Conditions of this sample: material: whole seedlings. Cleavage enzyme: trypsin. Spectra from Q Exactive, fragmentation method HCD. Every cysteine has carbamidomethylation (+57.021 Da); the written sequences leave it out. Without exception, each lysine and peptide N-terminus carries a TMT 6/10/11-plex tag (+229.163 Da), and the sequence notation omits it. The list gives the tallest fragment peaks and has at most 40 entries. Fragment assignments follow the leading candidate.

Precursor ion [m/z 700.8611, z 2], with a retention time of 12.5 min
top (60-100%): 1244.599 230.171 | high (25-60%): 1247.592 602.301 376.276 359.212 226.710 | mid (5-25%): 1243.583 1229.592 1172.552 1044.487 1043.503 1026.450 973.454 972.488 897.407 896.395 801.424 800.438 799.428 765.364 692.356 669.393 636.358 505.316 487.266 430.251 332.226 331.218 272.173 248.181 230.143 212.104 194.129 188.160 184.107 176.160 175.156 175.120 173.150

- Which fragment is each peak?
  376.276 [y1] | 505.316 [y2] | 636.358 [y3] | 799.428 [y4] | 359.212 [b1] | 430.251 [b2] | 487.266 [b3] | 602.301 [b4] | 765.364 [b5] | 896.395 [b6] | 897.407 [y5-NH3] | 331.218 [a1] | 692.356 [precursor-NH3++] | 230.171 [whole tag] | 332.226 [a1 isotope]

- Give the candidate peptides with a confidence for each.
  EAGDYMEK (0.90)